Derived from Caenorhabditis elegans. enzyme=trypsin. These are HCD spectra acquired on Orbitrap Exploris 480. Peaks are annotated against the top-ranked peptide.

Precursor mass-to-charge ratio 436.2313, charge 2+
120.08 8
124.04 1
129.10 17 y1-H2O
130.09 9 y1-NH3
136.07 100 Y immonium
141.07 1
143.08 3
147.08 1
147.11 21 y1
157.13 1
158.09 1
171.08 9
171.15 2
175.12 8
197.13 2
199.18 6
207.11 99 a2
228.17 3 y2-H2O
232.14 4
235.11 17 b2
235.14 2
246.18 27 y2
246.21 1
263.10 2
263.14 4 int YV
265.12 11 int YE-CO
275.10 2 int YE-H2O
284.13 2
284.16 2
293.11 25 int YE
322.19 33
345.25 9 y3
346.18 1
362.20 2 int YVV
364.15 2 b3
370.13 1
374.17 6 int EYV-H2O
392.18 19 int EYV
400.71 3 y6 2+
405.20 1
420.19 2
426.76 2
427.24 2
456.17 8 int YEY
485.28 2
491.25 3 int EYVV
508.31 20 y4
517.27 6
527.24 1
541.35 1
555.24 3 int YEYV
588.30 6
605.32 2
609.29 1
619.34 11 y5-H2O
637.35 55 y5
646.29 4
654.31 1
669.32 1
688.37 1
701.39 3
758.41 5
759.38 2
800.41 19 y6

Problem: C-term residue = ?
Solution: It is lysine (K).

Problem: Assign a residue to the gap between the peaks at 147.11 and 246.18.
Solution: The difference is 99.07, which corresponds to valine (V), residue mass 99.07.

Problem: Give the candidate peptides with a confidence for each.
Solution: AYEYVVK, probability 99%

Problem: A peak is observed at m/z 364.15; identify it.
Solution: At m/z 364.15: b3, corresponding to the first 3 residues (AYE), charge 1+.

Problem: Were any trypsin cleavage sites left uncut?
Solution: No.

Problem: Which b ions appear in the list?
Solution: b2 and b3.

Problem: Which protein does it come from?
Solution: Probable arginine--tRNA ligase, cytoplasmic (rars-1, Q19825), residues 342 to 348.